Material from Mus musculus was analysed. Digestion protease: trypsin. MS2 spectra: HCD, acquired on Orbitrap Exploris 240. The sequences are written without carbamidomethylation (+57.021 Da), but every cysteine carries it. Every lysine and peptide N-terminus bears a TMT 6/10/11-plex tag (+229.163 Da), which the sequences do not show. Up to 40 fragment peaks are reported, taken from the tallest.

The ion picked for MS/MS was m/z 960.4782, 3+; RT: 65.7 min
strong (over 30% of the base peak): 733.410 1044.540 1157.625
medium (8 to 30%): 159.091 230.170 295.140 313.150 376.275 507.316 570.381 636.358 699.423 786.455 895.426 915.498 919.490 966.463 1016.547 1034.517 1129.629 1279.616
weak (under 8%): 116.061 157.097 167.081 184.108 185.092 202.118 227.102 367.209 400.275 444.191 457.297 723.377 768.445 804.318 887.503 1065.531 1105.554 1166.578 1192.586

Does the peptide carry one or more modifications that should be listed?
No, there is none to report.

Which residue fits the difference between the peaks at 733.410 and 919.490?
The interval measures 186.080 and matches tryptophan (W), residue mass 186.079.

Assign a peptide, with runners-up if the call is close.
1. GLGLESEELPSQMSSADWPEMK [99%]

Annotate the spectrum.
y4 (733.410), b8 (1044.540), b9 (1157.625), b7 (915.498), Imm-W (159.091), b5 (699.423), y2 (507.316), y5 (919.490), int. PSQ (313.150), y1 (376.275), tag ion (230.170), int. PSQ-18 (295.140), a8 (1016.547), y6 (1034.517), a9 (1129.629), y3 (636.358), b4 (570.381), b6 (786.455), y9 (1279.616), y4^2+ (367.209), y8 (1192.586), b3 (457.297), y7 (1105.554), a7 (887.503), int. PSQM (444.191), b2 (400.275), int. PS (185.092), b6-18 (768.445), int. PE (227.102), int. PS-18 (167.081), int. PS-28 (157.097)